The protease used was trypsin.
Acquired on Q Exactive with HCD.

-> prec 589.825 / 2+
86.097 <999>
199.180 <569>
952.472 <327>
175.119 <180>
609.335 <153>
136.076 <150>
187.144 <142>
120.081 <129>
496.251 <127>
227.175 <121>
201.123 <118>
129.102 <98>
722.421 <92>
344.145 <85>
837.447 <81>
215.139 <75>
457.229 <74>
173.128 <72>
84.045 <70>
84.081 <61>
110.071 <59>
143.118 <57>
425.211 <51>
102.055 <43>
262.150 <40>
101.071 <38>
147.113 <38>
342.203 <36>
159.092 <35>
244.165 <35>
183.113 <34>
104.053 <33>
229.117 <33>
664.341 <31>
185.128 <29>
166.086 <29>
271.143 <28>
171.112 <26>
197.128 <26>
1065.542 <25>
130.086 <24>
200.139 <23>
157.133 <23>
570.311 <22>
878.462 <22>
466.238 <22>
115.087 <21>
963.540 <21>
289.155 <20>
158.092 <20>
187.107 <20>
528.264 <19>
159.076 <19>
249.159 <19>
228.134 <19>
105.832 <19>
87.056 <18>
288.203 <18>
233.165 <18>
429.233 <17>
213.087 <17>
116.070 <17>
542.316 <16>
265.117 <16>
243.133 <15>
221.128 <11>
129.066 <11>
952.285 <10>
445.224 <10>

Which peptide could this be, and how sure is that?
LIDDLLAYSR
Estimated confidence: very high

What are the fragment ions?
ion	m/z
y1 +R	175.119
y2 +S	262.150
y3 +Y	425.211
y4 +A	496.251
y5 +L	609.335
y6 +L	722.421
y7 +D	837.447
y8 +D	952.472
b2 +LI	227.175
b3 +D	342.203
b4 +D	457.229
b5 +L	570.311
y1-NH3	158.092
a2	199.180
a4	429.233
a5	542.316
int(LA-CO)	157.133
int(LA)	185.128
int(ID-CO)	201.123
int(ID)	229.117
int(IDD)	344.145
immonium L/I	86.097
immonium Y	136.076

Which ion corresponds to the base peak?
m/z 86.097 is due to immonium L/I, that is, the immonium ion of leucine or isoleucine.